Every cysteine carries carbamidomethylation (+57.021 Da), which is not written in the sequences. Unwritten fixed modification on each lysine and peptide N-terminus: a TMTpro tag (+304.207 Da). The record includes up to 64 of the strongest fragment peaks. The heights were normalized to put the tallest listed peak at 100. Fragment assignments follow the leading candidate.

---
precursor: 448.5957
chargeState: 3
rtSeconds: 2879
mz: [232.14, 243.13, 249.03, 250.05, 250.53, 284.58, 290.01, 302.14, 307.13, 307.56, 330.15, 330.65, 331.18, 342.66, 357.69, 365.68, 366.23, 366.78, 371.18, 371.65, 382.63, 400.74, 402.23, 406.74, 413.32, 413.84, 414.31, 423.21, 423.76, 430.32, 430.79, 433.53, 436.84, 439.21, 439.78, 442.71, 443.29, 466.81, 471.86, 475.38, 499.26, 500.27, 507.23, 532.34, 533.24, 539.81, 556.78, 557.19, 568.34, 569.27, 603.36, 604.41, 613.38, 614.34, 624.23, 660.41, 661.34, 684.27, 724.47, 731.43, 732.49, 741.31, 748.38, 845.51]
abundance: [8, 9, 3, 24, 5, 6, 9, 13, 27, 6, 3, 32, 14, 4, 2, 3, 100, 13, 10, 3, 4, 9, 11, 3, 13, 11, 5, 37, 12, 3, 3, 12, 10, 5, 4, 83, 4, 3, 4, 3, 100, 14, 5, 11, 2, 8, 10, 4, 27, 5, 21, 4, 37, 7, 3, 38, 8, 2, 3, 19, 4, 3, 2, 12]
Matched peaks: 232.14 y2; 331.18 y3; 402.23 y4; 499.26 y5; 613.38 y6; 307.13 y6²⁺; 342.66 y7²⁺; 741.31 y8; 371.18 y8²⁺; 406.74 y9²⁺; 475.38 b2; 532.34 b3; 603.36 b4; 660.41 b5; 330.65 b5²⁺; 731.43 b6; 366.23 b6²⁺; 845.51 b7; 423.21 b7²⁺; 471.86 b8²⁺; 507.23 b9²⁺; 556.78 b10²⁺; 442.71 parent-H2O³⁺; 500.27 y5 iso1; 533.24 b3 iso1; 604.41 b4 iso1; 614.34 y6 iso1; 661.34 b5 iso1; 732.49 b6 iso1
Sequence: GLGAGANPAVGR
Confidence: very high
Chemical formula: C51[13C]7H99N17[15N]2O17 | Explained intensity: 72% | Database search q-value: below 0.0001 | Source protein: Cell division protein FtsZ (ftsZ, A0A291Q5K3) | Position in protein: 65-76 | Protein's organism: Streptomyces formicae

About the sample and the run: The sample comes from Streptomyces formicae. The sample: material: whole-cell biomass; medium: SFM agar; time: 5 days growth. Digestion: trypsin. Fragmentation by CID; spectra measured on Orbitrap Eclipse. Fragment masses are of low resolution, good to about 0.5 m/z.